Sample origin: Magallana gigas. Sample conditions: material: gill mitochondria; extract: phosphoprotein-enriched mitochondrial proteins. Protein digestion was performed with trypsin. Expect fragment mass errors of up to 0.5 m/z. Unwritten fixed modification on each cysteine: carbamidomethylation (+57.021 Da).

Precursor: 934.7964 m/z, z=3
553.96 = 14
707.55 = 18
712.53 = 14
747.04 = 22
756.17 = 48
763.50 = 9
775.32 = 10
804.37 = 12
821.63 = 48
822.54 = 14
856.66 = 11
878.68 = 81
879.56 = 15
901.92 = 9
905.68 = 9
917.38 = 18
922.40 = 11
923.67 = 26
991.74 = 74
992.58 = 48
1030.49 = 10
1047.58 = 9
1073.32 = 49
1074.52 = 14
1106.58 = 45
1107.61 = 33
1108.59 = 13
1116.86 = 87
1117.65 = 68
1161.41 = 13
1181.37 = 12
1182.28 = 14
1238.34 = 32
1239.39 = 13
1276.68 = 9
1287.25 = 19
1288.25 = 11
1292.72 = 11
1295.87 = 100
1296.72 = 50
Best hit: VLDNESYLLNMPHGLPSFETIEAGR (almost certain)
PTMs: none; Theoretical neutral mass: 2801.3694 Da; Matched intensity: 69%; Bond coverage: 15 of 24; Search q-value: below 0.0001; Measured neutral mass: 2801.367 Da
Annotated peaks:
553.96 = 14 y10^2+
707.55 = 18 y13^2+
712.53 = 14 unknown
747.04 = 22 y14-H2O^2+
756.17 = 48 y14^2+
763.50 = 9 unknown
775.32 = 10 y7
804.37 = 12 b7-NH3
821.63 = 48 y15^2+
822.54 = 14 unknown
856.66 = 11 unknown
878.68 = 81 y16^2+
879.56 = 15 unknown
901.92 = 9 y24^3+
905.68 = 9 unknown
917.38 = 18 b8-NH3
922.40 = 11 y8
923.67 = 26 unknown
991.74 = 74 y18^2+
992.58 = 48 unknown
1030.49 = 10 b9-NH3
1047.58 = 9 b9
1073.32 = 49 y19^2+
1074.52 = 14 unknown
1106.58 = 45 y10
1107.61 = 33 y10 M+1
1108.59 = 13 unknown
1116.86 = 87 y20^2+
1117.65 = 68 unknown
1161.41 = 13 b10
1181.37 = 12 y21^2+
1182.28 = 14 unknown
1238.34 = 32 y22^2+
1239.39 = 13 unknown
1276.68 = 9 y12
1287.25 = 19 unknown
1288.25 = 11 unknown
1292.72 = 11 b11
1295.87 = 100 y23^2+
1296.72 = 50 unknown